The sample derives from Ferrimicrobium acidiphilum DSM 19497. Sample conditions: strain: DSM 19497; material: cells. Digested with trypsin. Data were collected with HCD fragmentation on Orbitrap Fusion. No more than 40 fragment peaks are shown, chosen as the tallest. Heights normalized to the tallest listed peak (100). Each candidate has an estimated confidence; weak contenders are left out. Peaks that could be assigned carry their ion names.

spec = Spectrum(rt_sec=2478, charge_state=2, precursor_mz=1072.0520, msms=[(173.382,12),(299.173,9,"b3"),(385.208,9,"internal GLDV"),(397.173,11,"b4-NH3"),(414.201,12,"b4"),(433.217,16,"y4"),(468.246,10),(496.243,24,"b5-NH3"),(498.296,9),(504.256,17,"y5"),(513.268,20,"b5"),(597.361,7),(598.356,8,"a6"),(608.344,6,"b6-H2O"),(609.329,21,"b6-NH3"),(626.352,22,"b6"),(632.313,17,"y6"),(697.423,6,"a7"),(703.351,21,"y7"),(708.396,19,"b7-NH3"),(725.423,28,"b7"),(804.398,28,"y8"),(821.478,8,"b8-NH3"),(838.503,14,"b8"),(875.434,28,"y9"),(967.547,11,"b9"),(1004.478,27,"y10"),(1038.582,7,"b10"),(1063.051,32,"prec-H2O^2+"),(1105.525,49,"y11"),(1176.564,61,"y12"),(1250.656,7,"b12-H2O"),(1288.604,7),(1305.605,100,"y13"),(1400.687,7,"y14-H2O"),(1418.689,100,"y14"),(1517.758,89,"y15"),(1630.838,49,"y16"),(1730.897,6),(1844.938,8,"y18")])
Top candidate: QGLDVIVIEATEATAQAGSNR (very strong)
PTMs: none | Chemical formula: C89H151N27O34 | Theoretical neutral mass: 2142.0917 Da | Bond coverage: 15 of 20 | Protein: 3-hydroxybutyryl-CoA dehydrogenase (fadB21, A0A0D8FYK9) | Position in protein: 24-44 | Protein's organism: Ferrimicrobium acidiphilum | Measured neutral mass: 2142.089 Da